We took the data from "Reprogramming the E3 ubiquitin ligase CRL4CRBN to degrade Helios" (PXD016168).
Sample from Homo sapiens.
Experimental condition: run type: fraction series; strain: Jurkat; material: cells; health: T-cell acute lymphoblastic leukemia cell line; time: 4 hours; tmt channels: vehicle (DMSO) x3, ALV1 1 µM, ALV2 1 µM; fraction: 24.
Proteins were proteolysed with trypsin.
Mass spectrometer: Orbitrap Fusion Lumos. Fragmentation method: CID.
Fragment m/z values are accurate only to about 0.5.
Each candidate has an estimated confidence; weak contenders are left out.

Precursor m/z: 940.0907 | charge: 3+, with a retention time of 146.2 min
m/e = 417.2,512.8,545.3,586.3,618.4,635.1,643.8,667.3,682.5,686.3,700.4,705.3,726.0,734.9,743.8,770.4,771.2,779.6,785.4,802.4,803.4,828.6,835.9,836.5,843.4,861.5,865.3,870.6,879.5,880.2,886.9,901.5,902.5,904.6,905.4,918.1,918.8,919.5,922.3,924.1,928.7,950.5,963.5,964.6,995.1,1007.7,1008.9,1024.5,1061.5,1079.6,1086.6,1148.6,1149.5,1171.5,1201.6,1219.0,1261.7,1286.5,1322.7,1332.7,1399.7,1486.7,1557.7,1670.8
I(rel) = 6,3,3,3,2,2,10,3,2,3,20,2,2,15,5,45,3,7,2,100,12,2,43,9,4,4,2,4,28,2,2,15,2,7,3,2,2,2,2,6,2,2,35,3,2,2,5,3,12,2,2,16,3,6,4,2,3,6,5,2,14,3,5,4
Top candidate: [TMT6plex]-C[Carbamidomethyl]DNNQYFDISALSC[Carbamidomethyl]VPC[Carbamidomethyl]GANQR
ID confidence: 0.99
Monoisotopic mass: 2817.2472 Da | Precursor error: +1.1 ppm | Matched intensity: 76% | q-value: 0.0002 | Measured neutral mass: 2817.250 Da | Order not shown by the fragments: C1-Q5, G18-A19, N20-Q21
Peak labels:
mz,ion
417.2,y3+
545.3,y5+
705.3,y6+
802.4,y7+
901.5,y8+
1061.5,y9+
1148.6,y10+
1261.7,y11+
1332.7,y12+
861.5,b5+
1024.5,b6+
1171.5,b7+
1286.5,b8+
643.8,b8++
1399.7,b9+
700.4,b9++
1486.7,b10+
1557.7,b11+
779.6,b11++
1670.8,b12+
835.9,b12++
879.5,b13++
1201.6,b19++
1322.7,b21++
843.4,b5-H2O+
734.9,b10-H2O++
770.4,b11-H2O++
870.6,b13-H2O++
803.4,y7+ isotope
902.5,y8+ isotope
1149.5,y10+ isotope